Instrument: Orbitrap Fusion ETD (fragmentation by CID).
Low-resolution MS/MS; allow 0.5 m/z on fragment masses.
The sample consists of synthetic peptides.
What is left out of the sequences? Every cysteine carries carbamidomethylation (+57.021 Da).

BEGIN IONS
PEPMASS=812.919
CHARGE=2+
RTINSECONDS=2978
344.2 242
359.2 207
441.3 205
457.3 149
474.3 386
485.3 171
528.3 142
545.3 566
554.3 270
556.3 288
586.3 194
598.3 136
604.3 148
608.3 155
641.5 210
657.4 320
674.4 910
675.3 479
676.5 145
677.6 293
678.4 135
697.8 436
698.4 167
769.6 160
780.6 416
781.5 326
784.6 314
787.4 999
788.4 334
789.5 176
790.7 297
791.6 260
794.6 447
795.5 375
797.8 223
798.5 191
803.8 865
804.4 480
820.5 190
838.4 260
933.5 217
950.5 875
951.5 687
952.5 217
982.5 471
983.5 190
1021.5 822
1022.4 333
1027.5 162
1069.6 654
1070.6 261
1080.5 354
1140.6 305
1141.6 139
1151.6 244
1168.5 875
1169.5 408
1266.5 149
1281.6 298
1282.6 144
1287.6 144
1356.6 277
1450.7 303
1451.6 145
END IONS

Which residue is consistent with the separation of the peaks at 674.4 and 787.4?
A residue mass of 113.1, that of leucine or isoleucine (L/I), matches the observed gap of 113.0.

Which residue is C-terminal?
Arginine (R).

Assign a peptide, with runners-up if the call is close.
TELLM[Oxidation]AYLEADALR - 99%

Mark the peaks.
| m/z | ion |
|---|---|
| 359.2 | y3 |
| 474.3 | y4 |
| 545.3 | y5 |
| 674.4 | y6 |
| 787.4 | y7 |
| 950.5 | y8 |
| 1021.5 | y9 |
| 1168.5 | y10 |
| 1281.6 | y11 |
| 641.5 | y11^2 |
| 697.8 | y12^2 |
| 344.2 | b3 |
| 457.3 | b4 |
| 604.3 | b5 |
| 838.4 | b7 |
| 1080.5 | b9 |
| 1151.6 | b10 |
| 1266.5 | b11 |
| 1450.7 | b13 |
| 528.3 | y5-17 |
| 586.3 | b5-18 |
| 657.4 | b6-18 |
| 820.5 | b7-18 |
| 933.5 | b8-18 |
| 803.8 | precursor-18^2 |
| 788.4 | y7 13C |
| 1022.4 | y9 13C |
| 1169.5 | y10 13C |
| 1282.6 | y11 13C |
| 1451.6 | b13 13C |

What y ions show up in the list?
y3, y4, y5, y6, y7, y8, y9, y10, y11 and y12.